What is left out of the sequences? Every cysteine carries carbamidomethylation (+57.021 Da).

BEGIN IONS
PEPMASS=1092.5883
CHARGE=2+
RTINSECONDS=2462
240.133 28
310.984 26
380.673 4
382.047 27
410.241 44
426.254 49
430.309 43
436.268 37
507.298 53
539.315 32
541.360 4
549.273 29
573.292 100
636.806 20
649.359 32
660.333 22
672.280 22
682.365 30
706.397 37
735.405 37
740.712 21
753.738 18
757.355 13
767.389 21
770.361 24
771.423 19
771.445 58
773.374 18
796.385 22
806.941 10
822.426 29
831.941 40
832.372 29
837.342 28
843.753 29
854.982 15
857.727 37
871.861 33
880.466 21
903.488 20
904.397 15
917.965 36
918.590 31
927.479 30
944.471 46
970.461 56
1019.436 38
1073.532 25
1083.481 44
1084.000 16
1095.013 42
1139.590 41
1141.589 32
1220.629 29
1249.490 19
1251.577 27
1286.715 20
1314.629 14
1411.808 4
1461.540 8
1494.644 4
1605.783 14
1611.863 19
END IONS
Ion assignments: 573.292 (y6+), 773.374 (y8+), 1139.590 (y12+), 240.133 (b3+), 507.298 (b6+), 649.359 (b8+), 1411.808 (b16+), 1611.863 (b18+)
Assignment: AAPAPVAAPVAEPVAVEAPAVASE 0.90
PTMs: none | Chemical formula: C98H158N24O32 | Explained intensity: 16% | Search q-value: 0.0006 | Taxon: Chlamydomonas reinhardtii | Order not shown by the fragments: A1-P3, A4-V6, P9-E12, P13-V16, E17-A18, P19-E24

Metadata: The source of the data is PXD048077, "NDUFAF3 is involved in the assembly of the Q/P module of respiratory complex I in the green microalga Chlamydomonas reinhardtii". The sample was sourced from Chlamydomonas reinhardtii. The study asks how mitochondrial complex I, including the ferredoxin bridge and carbonic anhydrase domain, is assembled in Chlamydomonas reinhardtii, focusing on the assembly factor NDUFAF3. Mitochondria from a strain with C-terminally 3xFLAG-tagged NDUFAF3 were used for anti-FLAG immunoprecipitations, compared with wild-type mitochondria. Protein G immunoprecipitations with or without TYKY antibodies were also run, and interacting proteins were identified by mass spectrometry. Recorded for this sample: material: purified mitochondria; extract: immunoprecipitation eluate. The sample was digested using trypsin. Instrument of acquisition: Q Exactive.